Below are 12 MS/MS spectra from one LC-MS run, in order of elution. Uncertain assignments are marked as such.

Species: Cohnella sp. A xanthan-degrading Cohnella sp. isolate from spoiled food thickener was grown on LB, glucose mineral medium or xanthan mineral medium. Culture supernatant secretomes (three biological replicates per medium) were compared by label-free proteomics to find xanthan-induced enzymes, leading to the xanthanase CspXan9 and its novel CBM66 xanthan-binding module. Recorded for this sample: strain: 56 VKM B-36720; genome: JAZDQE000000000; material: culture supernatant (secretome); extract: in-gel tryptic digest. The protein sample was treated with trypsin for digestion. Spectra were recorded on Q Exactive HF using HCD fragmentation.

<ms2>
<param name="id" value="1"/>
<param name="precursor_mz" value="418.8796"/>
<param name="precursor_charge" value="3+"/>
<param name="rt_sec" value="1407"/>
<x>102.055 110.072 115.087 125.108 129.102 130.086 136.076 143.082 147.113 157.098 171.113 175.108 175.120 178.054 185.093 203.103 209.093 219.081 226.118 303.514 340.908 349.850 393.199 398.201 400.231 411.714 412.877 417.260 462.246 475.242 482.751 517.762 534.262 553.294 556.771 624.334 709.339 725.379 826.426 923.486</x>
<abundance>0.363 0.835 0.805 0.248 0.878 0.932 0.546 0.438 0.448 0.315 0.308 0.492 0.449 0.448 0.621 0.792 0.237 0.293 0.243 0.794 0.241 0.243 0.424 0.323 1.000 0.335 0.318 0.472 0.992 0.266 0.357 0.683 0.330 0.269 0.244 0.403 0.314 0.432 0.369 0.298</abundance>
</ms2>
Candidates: {"AAM(ox)AALGHDPQR with an M+1 precursor": "90%"}
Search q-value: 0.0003
Peak identities: y1 at 175.12 | y3 at 400.23 | y6 at 709.34 | y7^2 at 411.71 | y9^2 at 482.75 | b2 at 143.08 | b3-CH4SO at 226.12 | a2 at 115.09 | H immonium at 110.07

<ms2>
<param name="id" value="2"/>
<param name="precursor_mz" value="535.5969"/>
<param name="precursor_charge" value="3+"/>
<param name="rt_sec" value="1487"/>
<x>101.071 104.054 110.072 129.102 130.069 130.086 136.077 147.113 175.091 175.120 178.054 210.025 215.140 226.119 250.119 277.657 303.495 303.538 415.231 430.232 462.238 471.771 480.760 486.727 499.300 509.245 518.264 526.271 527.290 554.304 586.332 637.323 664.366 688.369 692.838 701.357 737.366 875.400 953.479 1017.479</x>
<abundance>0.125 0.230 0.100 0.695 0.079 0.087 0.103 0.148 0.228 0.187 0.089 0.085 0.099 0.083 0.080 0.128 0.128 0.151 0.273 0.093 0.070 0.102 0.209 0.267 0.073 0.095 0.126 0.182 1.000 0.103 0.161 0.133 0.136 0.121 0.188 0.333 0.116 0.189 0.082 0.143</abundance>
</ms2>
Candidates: {"MAQGAKPGEGGQLM(ox)GR with an M+1 precursor": "45%", "MAQGAKP(ox)GEGGQLMGR with an M+1 precursor": "20%"}
Positional isomers that this scan does not fully resolve.
Peak identities for the leading candidate: y1 at 175.12 | y10 at 1017.48 | y10^2 at 509.25 | y13^2 at 637.32 | y14^2 at 701.36 | y10-CH4SO at 953.48 | y14-NH3^2 at 692.84 | a2 at 175.09 | Q immonium at 101.07 | M immonium at 104.05

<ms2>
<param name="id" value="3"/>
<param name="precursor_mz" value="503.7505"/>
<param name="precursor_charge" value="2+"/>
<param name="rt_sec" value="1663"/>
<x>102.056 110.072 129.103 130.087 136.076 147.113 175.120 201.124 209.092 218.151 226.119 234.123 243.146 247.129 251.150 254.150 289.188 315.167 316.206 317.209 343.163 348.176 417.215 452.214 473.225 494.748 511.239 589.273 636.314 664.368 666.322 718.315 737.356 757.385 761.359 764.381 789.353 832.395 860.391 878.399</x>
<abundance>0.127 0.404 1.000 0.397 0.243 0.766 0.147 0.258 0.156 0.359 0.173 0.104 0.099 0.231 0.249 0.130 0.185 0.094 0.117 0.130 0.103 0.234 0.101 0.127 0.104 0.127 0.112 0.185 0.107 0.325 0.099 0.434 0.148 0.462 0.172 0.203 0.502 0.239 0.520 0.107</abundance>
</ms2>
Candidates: {"(ac)-RFNEEAAK": "80%"}
Peak identities: y1 at 147.11 | y2 at 218.15 | y3 at 289.19 | b4 at 589.27 | b5 at 718.32 | b6 at 789.35 | b7 at 860.39 | y1-H2O at 129.10 | y1-NH3 at 130.09 | y2-NH3 at 201.12 | a6 at 761.36 | a7 at 832.40 | precursor-H2O^2 at 494.75 | E immonium at 102.06

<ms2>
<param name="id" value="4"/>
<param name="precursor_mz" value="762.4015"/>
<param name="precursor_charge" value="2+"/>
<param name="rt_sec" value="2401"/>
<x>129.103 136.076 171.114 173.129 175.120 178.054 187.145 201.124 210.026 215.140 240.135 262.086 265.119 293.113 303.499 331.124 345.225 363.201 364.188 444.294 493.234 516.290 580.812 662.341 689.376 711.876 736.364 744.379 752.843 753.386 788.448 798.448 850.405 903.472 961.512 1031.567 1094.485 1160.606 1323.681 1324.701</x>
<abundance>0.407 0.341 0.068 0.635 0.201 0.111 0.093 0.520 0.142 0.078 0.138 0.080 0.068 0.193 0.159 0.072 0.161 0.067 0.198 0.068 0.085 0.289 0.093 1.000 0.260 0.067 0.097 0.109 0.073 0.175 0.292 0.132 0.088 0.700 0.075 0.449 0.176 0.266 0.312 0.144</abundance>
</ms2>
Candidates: none found

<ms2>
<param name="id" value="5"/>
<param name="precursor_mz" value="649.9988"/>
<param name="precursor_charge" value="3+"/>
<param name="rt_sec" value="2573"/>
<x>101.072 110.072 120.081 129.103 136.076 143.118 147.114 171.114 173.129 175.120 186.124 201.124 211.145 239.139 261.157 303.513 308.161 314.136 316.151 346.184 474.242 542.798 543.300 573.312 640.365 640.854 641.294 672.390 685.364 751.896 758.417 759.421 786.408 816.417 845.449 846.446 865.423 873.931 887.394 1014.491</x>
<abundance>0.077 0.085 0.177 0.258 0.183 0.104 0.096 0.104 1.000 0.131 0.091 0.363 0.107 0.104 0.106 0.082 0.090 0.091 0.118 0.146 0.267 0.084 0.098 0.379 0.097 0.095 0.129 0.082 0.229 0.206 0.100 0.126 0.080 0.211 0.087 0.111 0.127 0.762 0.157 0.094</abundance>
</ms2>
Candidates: {"SLDEGQRVEFNVVQGNR with an M+1 precursor": "99%"}
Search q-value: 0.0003
Peak identities: y1 at 175.12 | y3 at 346.18 | y4 at 474.24 | y5 at 573.31 | y13^2 at 751.90 | y14^2 at 816.42 | y15^2 at 873.93 | b2 at 201.12 | b3 at 316.15 | b9 at 1014.49 | y15-NH3^2 at 865.42 | a2 at 173.13 | Q immonium at 101.07 | F immonium at 120.08

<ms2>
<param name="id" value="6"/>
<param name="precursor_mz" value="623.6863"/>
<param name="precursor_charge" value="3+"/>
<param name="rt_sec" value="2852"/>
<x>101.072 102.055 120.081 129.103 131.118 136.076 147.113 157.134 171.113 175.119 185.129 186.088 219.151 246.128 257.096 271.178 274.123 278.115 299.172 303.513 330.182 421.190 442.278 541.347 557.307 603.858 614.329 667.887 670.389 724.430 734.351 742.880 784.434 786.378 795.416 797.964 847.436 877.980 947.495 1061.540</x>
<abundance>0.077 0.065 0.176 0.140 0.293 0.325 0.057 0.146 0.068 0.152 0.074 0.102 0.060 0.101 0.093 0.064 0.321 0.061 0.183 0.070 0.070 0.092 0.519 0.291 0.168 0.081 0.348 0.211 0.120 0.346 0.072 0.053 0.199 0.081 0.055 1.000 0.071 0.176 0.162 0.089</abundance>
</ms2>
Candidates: {"LC(cam)FLQRPGQQVPVAVR with an M+1 precursor": "90%"}
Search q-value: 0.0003
Peak identities: y1 at 175.12 | y5 at 541.35 | y5^2 at 271.18 | y11^2 at 603.86 | y12^2 at 667.89 | y13^2 at 724.43 | y14^2 at 797.96 | y15^2 at 877.98 | b2 at 274.12 | b3 at 421.19 | a2 at 246.13 | VA internal at 171.11 | GQ internal at 186.09 | Q immonium at 101.07 | F immonium at 120.08

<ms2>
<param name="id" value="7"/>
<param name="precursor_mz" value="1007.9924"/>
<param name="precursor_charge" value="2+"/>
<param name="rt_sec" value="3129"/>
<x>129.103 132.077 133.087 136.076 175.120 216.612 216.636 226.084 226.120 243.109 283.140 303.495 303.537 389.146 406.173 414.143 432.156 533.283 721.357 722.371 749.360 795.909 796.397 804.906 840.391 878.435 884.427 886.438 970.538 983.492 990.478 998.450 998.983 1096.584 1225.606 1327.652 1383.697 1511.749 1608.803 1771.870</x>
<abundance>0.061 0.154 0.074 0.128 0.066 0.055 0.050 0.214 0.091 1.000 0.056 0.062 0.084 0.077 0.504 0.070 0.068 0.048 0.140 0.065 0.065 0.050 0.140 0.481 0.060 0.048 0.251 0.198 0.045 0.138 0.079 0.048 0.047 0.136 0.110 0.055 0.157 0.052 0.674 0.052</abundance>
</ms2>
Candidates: {"NQYPQGTELVYSTWTAR with an M+1 precursor": "99%"}
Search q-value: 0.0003
Peak identities: y1 at 175.12 | y4 at 533.28 | y6 at 721.36 | y7 at 884.43 | y8 at 983.49 | y9 at 1096.58 | y12 at 1383.70 | y13 at 1511.75 | y14 at 1608.80 | y14^2 at 804.91 | y15 at 1771.87 | y15^2 at 886.44 | b2 at 243.11 | b3 at 406.17 | y14-H2O^2 at 795.91 | y14-NH3^2 at 796.40 | b2-NH3 at 226.08 | b3-NH3 at 389.15 | precursor-NH3^2 at 998.98 | PQ internal at 226.12 | PQG internal at 283.14 | Y immonium at 136.08

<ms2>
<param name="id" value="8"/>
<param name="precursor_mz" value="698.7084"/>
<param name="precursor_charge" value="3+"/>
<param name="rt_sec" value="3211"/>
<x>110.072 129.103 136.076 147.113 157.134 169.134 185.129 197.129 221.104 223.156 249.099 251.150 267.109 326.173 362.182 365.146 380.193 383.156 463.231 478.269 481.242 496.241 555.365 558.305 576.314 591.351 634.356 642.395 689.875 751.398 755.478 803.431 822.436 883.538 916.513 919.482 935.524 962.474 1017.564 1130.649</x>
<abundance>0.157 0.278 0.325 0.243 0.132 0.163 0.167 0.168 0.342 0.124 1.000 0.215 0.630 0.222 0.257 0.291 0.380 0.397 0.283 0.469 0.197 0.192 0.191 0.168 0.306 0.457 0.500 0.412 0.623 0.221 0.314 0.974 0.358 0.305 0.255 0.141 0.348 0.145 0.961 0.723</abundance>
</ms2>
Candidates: {"LGYQHVYTPVLANVDLYK with an M+1 precursor": "85%"}
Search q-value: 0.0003
Peak identities: y1 at 147.11 | y6 at 751.40 | y7 at 822.44 | y8 at 935.52 | b8 at 962.47 | y1-H2O at 129.10 | y9-NH3 at 1017.56 | H immonium at 110.07 | Y immonium at 136.08

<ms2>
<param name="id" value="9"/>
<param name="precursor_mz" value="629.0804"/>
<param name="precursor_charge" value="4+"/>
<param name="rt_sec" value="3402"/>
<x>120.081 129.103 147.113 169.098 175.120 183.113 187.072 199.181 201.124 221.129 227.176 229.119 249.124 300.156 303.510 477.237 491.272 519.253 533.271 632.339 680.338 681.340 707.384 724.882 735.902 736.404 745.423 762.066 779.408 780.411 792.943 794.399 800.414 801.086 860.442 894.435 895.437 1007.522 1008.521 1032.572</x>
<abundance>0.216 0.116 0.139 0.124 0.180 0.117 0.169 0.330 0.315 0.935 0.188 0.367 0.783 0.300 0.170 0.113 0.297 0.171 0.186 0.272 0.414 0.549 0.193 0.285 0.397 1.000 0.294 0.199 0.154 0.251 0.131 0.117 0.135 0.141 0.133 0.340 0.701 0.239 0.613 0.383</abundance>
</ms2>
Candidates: {"LDSLLNHGVDPGLTMELGKEFAR with an M+1 precursor": "85%", "LDSLLN(deam)HGVDPGLTMELGKEFAR": "5%"}
The 1 Da shift has two readings: isotope or deamidation.
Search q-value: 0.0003
Peak identities for the leading candidate: y1 at 175.12 | y6 at 707.38 | y13^2 at 724.88 | y16^2 at 860.44 | y21^3 at 762.07 | y22^3 at 800.41 | b2 at 229.12 | a2 at 201.12 | F immonium at 120.08

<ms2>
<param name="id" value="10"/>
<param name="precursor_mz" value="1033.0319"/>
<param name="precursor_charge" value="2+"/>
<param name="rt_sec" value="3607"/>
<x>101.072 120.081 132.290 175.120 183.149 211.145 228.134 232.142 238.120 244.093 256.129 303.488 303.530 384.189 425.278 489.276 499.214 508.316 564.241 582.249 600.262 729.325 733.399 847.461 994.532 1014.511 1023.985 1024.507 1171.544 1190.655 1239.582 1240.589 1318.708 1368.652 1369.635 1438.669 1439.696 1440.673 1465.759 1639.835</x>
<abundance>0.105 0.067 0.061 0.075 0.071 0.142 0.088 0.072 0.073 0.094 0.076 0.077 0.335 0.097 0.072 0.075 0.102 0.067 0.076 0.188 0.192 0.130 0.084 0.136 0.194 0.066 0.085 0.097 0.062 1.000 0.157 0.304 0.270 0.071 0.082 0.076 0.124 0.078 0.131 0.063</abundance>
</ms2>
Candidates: {"(ac)-GGVQDTFQPVFSGTLGSLGR": "80%"}
Peak identities: y1 at 175.12 | y2 at 232.14 | y5 at 489.28 | y9 at 847.46 | y10 at 994.53 | y12 at 1190.66 | y13 at 1318.71 | y14 at 1465.76 | y14^2 at 733.40 | b3 at 256.13 | b4 at 384.19 | b5 at 499.21 | b6 at 600.26 | b3-H2O at 238.12 | b6-H2O at 582.25 | b7-H2O at 729.33 | a3 at 228.13 | precursor-NH3^2 at 1024.51 | QD internal at 244.09 | Q immonium at 101.07 | F immonium at 120.08

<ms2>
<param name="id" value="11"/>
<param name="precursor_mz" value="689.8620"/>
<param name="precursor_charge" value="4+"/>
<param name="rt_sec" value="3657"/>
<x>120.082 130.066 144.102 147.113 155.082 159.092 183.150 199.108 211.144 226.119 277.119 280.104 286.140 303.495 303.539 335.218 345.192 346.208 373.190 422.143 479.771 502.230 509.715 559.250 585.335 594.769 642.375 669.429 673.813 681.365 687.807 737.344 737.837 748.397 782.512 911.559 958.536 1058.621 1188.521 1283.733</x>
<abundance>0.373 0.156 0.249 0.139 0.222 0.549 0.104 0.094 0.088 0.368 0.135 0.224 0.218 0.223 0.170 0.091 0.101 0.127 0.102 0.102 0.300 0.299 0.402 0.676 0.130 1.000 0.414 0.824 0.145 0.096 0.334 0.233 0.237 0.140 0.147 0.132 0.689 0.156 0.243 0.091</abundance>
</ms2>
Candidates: {"HGAED(me)HEVEVAWVPGAFEIPLIAQK": "15%", "HGAE(me)DHEVEVAWVPGAFEIPLIAQK": "10%", "HGAEDHE(me)VEVAWVPGAFEIPLIAQK": "10%", "HGAEDHEVE(me)VAWVPGAFEIPLIAQK": "5%"}
Positional isomers that this scan does not fully resolve.
Peak identities for the leading candidate: y1 at 147.11 | y3 at 346.21 | y6 at 669.43 | y6^2 at 335.22 | y7 at 782.51 | y8 at 911.56 | y9 at 1058.62 | y12 at 1283.73 | y12^2 at 642.38 | b9^2 at 509.72 | b10^2 at 559.25 | b11 at 1188.52 | b11^2 at 594.77 | b12^2 at 687.81 | b13^2 at 737.34 | y11-NH3^2 at 585.34 | PG internal at 155.08 | IP-CO internal at 183.15 | IP internal at 211.14 | PGA internal at 226.12 | FE internal at 277.12 | PGAF internal at 373.19 | PGAFE internal at 502.23 | F immonium at 120.08 | W immonium at 159.09

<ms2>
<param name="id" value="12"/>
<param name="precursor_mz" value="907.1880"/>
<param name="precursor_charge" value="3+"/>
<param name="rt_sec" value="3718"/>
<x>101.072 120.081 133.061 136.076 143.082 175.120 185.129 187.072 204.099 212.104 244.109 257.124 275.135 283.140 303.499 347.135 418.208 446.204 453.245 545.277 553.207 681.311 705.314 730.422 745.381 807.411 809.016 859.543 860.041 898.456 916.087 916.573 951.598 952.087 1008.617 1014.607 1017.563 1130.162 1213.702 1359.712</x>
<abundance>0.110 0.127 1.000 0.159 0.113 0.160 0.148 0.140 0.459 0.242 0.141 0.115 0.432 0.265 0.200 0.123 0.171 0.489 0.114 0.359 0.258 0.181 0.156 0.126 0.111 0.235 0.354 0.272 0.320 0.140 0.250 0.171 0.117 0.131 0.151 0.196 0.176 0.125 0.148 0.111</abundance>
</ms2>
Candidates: {"MSIQDQNAITPQALINIRPVIAAIK with an M+1 precursor": "90%"}
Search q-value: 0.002
Peak identities: y15^2 at 809.02 | y16^2 at 859.54 | y17^2 at 916.09 | y18^2 at 951.60 | y19^2 at 1008.62 | y21^2 at 1130.16 | Q immonium at 101.07 | y16^2+i at 860.04